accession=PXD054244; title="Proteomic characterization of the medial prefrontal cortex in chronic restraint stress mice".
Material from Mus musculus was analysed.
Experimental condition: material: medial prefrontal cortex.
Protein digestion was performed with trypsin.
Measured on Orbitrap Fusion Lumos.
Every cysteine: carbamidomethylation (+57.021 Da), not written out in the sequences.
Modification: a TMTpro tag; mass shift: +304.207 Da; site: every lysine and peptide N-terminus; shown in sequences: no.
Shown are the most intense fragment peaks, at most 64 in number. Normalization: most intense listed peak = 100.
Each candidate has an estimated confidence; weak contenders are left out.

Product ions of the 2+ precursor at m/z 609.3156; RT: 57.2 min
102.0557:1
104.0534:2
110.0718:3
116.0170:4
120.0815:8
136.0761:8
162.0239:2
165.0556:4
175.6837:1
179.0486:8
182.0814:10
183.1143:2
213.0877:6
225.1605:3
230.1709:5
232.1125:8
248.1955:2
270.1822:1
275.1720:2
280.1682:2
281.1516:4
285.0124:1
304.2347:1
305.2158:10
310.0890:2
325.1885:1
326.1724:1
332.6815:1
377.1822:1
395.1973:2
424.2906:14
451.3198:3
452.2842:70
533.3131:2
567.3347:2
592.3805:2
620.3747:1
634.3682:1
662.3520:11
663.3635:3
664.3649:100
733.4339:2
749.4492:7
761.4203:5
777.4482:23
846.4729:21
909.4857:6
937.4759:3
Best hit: FPDLCVY 95%
Modifications: only the fixed ones; Calculated monoisotopic mass: 1216.6123 Da; Precursor error: +3.6 ppm; Share of listed intensity explained: 70%; Backbone bonds with an ion: 5 of 6; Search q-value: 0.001; Observed mass: 1216.617 Da; Order not shown by the fragments: P2-D3
Identified fragments: imm(F) 120.0815, imm(Y) 136.0761, y1 182.0814, internal-PD 213.0877, y2 281.1516, cleaved tag 305.2158, internal-PDL 326.1724, a1 424.2906, b1 452.2842, b3 664.3649, a4 749.4492, b4 777.4482, a5 909.4857, b5 937.4759